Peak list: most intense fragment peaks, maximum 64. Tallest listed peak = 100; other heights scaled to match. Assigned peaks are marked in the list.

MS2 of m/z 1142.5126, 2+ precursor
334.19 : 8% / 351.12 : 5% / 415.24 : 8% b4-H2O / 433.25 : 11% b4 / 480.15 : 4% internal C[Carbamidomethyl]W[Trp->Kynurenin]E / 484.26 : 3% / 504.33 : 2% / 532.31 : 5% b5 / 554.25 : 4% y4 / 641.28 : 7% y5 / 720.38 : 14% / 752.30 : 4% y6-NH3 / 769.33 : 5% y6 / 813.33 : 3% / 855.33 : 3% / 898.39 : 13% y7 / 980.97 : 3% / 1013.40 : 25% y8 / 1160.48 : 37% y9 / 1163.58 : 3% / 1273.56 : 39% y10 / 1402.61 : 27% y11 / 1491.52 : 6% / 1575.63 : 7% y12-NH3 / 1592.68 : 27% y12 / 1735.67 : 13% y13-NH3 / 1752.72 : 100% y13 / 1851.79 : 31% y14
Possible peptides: {"VVSFVC[Carbamidomethyl]W[Trp->Kynurenin]ELFDEQSDEYK": 0.90}
PTMs: carbamidomethylation on C6 and oxidation to kynurenine on W7 | Molecular formula: C103H146N22O35S | Calculated mass: 2283.0042 Da | Mass error: +2.8 ppm | Intensity explained: 88% | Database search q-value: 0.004

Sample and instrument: The sample material stems from Arabidopsis thaliana. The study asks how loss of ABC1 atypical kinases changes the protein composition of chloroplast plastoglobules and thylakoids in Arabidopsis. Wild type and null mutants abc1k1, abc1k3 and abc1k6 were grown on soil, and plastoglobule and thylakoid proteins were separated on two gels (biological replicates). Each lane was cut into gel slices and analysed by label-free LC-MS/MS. Protease for the digest: trypsin. Spectra from Q Exactive.